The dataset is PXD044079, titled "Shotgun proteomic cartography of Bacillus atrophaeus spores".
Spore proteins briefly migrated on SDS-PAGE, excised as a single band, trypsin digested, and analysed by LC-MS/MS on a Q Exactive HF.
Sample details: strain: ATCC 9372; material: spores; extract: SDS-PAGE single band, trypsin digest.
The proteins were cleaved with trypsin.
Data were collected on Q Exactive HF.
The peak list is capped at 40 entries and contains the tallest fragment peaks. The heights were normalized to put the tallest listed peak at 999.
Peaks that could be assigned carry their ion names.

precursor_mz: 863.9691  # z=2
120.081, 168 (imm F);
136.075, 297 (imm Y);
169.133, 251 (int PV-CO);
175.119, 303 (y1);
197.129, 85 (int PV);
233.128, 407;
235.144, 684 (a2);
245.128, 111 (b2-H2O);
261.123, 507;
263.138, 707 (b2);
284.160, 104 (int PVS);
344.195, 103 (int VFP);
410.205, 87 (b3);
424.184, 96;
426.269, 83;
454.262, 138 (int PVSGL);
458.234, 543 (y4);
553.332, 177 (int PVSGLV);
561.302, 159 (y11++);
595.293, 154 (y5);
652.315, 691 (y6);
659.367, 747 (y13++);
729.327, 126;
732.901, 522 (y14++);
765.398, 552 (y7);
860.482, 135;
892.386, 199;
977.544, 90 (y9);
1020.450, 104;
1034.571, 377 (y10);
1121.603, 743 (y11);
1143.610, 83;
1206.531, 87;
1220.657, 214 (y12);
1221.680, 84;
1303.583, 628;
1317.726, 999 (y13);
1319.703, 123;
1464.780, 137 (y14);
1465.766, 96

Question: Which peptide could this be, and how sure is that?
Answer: YVFPVSGLVIGHPADR
Estimated confidence: 0.99

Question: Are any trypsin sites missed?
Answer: Missed cleavages: none.